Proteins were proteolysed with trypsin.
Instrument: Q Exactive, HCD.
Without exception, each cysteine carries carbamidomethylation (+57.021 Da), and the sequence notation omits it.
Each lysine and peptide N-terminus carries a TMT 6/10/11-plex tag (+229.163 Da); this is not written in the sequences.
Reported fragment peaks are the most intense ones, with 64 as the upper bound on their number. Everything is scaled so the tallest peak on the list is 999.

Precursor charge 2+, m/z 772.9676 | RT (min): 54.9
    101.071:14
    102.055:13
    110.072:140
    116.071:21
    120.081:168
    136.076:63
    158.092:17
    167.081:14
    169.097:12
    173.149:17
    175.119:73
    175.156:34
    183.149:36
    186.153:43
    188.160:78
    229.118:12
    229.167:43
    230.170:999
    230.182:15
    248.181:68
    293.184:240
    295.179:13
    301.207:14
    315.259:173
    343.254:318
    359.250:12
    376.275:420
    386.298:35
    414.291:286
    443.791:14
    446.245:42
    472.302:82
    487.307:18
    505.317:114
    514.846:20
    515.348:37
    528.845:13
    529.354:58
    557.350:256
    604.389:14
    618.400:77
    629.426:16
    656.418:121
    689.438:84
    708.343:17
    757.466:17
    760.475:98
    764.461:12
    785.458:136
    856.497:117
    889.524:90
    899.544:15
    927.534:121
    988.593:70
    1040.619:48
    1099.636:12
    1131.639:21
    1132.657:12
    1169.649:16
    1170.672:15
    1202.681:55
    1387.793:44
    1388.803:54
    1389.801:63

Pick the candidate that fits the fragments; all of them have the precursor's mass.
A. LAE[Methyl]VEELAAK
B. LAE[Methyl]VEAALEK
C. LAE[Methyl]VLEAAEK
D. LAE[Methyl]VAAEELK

The answer is B, LAE[Methyl]VEAALEK.

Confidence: probable
Peak identities: 102.055 [imm(E)], 229.118 [int(VE)], 230.170 [tag ion], 315.259 [a1], 343.254 [b1], 359.250 [y1-NH3], 376.275 [y1], 386.298 [a2], 414.291 [b2], 487.307 [y2-H2O], 505.317 [y2], 529.354 [a3], 557.350 [b3], 618.400 [y3], 656.418 [b4], 689.438 [y4], 757.466 [a5], 760.475 [y5], 764.461 [parent-NH3++], 785.458 [b5], 856.497 [b6], 889.524 [y6], 899.544 [a7], 927.534 [b7], 988.593 [y7], 1040.619 [b8], 1131.639 [y8], 1202.681 [y9]